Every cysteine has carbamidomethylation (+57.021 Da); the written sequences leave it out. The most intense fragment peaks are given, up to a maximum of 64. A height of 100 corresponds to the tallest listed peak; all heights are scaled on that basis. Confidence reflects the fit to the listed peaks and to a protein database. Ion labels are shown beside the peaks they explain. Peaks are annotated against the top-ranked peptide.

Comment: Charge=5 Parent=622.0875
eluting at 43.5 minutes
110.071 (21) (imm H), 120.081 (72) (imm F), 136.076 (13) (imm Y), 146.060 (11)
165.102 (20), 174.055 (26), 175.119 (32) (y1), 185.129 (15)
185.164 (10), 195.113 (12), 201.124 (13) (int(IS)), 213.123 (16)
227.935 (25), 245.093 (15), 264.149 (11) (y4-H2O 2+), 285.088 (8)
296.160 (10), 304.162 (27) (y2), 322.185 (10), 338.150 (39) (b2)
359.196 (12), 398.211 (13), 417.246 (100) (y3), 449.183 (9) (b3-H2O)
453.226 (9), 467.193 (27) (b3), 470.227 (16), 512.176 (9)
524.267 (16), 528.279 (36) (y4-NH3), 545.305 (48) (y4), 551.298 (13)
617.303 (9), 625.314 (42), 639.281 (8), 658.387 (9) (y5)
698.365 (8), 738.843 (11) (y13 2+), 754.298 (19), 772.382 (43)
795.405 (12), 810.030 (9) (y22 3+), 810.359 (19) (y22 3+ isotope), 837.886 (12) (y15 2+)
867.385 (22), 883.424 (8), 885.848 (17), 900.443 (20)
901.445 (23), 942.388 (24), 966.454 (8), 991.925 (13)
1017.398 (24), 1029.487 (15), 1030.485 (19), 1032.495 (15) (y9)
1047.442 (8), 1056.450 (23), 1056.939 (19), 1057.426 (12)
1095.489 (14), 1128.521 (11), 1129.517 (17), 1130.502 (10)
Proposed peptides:
#1 FW[Trp->Kynurenin]EVISDEHGIDPTGSYHGDSDLQLER: 0.40
#2 something unlisted: 0.60

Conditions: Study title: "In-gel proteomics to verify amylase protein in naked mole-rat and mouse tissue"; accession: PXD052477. Organisms in this study: Mus musculus and Heterocephalus glaber. Sample conditions: extract: in-gel tryptic digest. Digestion enzyme: trypsin. Mass spectrometer: Orbitrap Exploris 480. Fragmentation method: HCD.